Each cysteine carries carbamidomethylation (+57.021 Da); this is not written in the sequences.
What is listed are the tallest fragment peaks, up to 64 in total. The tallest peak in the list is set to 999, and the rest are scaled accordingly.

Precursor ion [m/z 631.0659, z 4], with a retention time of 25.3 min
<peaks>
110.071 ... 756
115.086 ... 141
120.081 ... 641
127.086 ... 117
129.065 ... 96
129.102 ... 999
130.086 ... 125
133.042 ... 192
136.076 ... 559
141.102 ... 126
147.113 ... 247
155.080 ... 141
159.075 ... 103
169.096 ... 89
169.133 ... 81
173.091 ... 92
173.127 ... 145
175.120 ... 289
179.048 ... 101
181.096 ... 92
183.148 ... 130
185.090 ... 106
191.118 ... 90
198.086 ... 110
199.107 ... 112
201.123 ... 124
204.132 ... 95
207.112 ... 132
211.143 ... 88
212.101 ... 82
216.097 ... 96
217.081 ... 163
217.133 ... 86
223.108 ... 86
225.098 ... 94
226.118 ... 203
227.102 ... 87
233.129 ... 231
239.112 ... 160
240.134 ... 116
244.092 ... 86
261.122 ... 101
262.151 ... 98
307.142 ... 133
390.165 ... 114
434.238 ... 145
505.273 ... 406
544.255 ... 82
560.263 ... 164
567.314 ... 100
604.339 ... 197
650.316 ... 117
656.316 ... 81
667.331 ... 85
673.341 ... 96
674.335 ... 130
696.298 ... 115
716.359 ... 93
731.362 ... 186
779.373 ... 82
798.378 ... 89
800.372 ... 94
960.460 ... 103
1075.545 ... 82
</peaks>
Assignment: RCGSVLTTVTHSTSSQSQVAASTR
ID confidence: 90%
Modifications: only the fixed ones | Share of listed intensity explained: 26% | Neutral mass: 2520.234 Da | Order taken from the database: R1-C2, G3-V5, T7-T10, H11-S12, T13-Q18, A21-T23
Matched peaks: 175.120 y(1) | 434.238 y(4) | 505.273 y(5) | 604.339 y(6) | 159.075 b(2)(2+) | 560.263 b(5) | 673.341 b(6) | 1075.545 b(10) | 650.316 b(12)(2+) | 656.316 b(6)-NH3 | 779.373 b(15)-NH3(2+) | 110.071 Imm-H | 133.042 Imm-C(cam)

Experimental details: Dissociation method: HCD. Sample: chemically synthesised peptides.